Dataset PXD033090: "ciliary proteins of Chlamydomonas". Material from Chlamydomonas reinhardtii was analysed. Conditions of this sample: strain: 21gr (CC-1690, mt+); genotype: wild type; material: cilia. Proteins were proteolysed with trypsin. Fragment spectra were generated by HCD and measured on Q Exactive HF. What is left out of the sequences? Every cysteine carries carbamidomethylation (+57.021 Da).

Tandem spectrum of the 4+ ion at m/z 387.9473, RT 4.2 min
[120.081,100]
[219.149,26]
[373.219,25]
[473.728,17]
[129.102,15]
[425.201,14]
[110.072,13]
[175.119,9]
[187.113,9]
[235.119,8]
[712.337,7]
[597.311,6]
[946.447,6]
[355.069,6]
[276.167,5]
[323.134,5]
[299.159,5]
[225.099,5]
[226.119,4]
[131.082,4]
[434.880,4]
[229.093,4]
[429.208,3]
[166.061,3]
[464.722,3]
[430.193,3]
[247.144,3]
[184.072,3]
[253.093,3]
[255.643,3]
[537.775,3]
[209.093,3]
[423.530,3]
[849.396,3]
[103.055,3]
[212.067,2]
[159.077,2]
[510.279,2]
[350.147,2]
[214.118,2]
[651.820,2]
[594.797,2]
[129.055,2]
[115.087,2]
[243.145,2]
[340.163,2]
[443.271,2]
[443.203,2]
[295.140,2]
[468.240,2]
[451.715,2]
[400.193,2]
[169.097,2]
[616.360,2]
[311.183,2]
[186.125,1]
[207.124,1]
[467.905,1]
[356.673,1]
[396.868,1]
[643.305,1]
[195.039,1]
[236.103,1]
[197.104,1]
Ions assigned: 175.12: y1, 276.17: y2, 373.22: y3, 187.11: y3++, 510.28: y4, 255.64: y4++, 597.31: y5, 299.16: y5++, 712.34: y6, 356.67: y6++, 849.40: y7, 425.20: y7++, 946.45: y8, 473.73: y8++, 537.78: y9++, 594.80: y10++, 396.87: y10+++, 651.82: y11++, 434.88: y11+++, 467.91: y12+++, 247.14: b2, 464.72: y8-H2O++, 643.31: y11-NH3++, 219.15: a2, 186.13: VN-CO internal, 197.10: SH-CO internal, 207.12: PH-CO internal, 214.12: VN internal, 225.10: SH internal, 229.09: NN internal, 235.12: PH internal, 243.15: NK internal, 253.09: HD internal, 350.15: PHD internal, 110.07: imm H, 120.08: imm F, 468.24: y12+++ 13C
Likeliest peptide: FVNNKPHDSHPTR (0.99)
Molecular formula: C67H101N23O20; Calculated monoisotopic mass: 1547.7593 Da; Precursor mass error: +0.5 ppm; Measured neutral mass: 1547.760 Da; Residues whose order the peaks leave open: none